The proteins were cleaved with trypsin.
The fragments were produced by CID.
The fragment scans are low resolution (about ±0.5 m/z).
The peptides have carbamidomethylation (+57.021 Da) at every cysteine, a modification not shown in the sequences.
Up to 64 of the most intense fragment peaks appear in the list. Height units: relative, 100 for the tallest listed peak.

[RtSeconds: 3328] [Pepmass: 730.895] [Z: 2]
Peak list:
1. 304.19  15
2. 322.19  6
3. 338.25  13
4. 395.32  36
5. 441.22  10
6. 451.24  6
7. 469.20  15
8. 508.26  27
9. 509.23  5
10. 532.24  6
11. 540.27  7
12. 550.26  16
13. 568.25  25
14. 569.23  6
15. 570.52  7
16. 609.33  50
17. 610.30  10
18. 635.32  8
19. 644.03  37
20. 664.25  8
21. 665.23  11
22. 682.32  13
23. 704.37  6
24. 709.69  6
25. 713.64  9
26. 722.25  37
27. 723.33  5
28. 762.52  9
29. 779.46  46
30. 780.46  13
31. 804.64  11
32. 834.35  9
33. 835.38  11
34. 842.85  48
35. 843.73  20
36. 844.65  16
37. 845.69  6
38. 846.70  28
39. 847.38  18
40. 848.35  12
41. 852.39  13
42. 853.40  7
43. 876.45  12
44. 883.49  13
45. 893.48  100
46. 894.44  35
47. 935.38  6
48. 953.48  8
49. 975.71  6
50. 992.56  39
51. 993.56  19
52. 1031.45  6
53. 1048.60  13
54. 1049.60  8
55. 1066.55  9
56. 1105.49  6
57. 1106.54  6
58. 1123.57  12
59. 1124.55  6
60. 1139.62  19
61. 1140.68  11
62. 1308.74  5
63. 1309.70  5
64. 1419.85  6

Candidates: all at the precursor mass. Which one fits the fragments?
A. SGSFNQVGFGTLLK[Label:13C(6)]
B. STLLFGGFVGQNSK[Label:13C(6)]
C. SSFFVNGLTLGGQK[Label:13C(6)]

C (SSFFVNGLTLGGQK[Label:13C(6)]).

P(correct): 99%
Fragment annotation:
y3 338.25
y4 395.32
y5 508.26
y6 609.33
y8 779.46
y9 893.48
y10 992.56
y11 1139.62
y11^2 570.52
y12^2 644.03
b3 322.19
b4 469.20
b5 568.25
b6 682.32
b8 852.39
b9 953.48
b10 1066.55
b11 1123.57
b13 1308.74
y7-18 704.37
y8-17 762.52
y9-17 876.45
b3-18 304.19
b4-18 451.24
b5-18 550.26
b6-18 664.25
b6-17 665.23
b8-18 834.35
b8-17 835.38
b9-18 935.38
b10-18 1048.60
b11-18 1105.49
b11-17 1106.54
a4 441.22
a5 540.27
y5 13C 509.23
b5 13C 569.23
y6 13C 610.30
y8 13C 780.46
b8 13C 853.40
y9 13C 894.44
y10 13C 993.56
b10-18 13C 1049.60
b11 13C 1124.55
y11 13C 1140.68
b13 13C 1309.70